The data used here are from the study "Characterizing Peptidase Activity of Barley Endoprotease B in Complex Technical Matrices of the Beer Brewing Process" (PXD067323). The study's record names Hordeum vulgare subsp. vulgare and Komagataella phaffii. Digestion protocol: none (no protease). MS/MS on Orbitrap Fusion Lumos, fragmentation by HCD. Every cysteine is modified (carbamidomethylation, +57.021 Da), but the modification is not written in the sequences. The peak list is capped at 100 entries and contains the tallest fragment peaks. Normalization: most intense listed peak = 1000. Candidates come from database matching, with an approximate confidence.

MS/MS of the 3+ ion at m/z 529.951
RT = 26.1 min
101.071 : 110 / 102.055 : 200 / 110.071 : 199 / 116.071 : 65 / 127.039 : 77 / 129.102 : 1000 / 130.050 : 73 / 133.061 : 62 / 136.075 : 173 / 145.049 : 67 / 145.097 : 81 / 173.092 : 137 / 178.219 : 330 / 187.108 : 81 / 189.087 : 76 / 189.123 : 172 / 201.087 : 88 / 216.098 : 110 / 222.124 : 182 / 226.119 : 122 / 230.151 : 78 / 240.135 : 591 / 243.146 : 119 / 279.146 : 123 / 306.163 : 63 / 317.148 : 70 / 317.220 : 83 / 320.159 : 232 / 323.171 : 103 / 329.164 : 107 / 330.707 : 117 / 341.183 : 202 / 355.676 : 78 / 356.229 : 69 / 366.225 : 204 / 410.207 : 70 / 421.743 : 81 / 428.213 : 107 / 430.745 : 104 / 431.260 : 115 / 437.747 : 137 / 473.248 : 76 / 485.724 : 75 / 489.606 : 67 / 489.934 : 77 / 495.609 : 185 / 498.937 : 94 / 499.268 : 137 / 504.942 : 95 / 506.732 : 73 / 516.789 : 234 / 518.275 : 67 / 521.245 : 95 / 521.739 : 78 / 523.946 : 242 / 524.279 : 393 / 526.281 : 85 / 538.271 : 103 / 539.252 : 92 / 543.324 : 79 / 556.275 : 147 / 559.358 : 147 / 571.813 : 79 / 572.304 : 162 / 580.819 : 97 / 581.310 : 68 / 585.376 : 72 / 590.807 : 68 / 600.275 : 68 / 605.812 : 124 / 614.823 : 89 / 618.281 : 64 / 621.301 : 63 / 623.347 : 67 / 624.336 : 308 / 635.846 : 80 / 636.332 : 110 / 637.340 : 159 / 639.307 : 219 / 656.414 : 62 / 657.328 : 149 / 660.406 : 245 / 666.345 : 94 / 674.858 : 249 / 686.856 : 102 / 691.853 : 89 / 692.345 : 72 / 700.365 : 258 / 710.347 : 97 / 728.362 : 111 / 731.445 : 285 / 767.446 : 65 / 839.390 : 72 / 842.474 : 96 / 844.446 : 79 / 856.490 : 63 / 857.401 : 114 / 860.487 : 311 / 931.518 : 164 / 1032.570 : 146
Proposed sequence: [Gln->pyro-Glu]-QKTSQTAEATKNKLG
Estimated confidence: 99%
Modifications: cyclisation to pyroglutamate on the N-terminus | Molecular formula: C66H114N20O25 | Calculated mass: 1586.8264 Da | Cleavages seen: 12 of 14 | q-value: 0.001 | Organism: Hordeum vulgare
Marked peaks:
mz,ion
101.071,imm. Q
102.055,imm. E
145.097,internal TA-28
173.092,internal TA
189.087,internal TS
189.123,y2
201.087,internal AE
216.098,internal SQ
222.124,b2-18
230.151,internal KT
240.135,b2
243.146,internal KN
317.148,internal TSQ
317.220,y3
320.159,b6-18(2+)
323.171,b3-18
329.164,b6(2+)
330.707,y6(2+)
341.183,b3
355.676,b7-18(2+)
356.229,internal NKL
366.225,y7(2+)
410.207,b4-18
421.743,y8-18(2+)
428.213,b4
430.745,y8(2+)
431.260,y4
506.732,b10-17(2+)
516.789,y10(2+)
523.946,precursor-18(3+)
524.279,precursor-17(3+)
539.252,b5-17
556.275,b5
559.358,y5
571.813,y11-18(2+)
572.304,y11-17(2+)
580.819,y11(2+)
624.336,y12(2+)
639.307,b6-18
657.328,b6
660.406,y6
666.345,y13-17(2+)
674.858,y13(2+)
691.853,b13-17(2+)
700.365,b13(2+)
710.347,b7-18
728.362,b7
731.445,y7
839.390,b8-18
842.474,y8-18
857.401,b8
860.487,y8
931.518,y9
1032.570,y10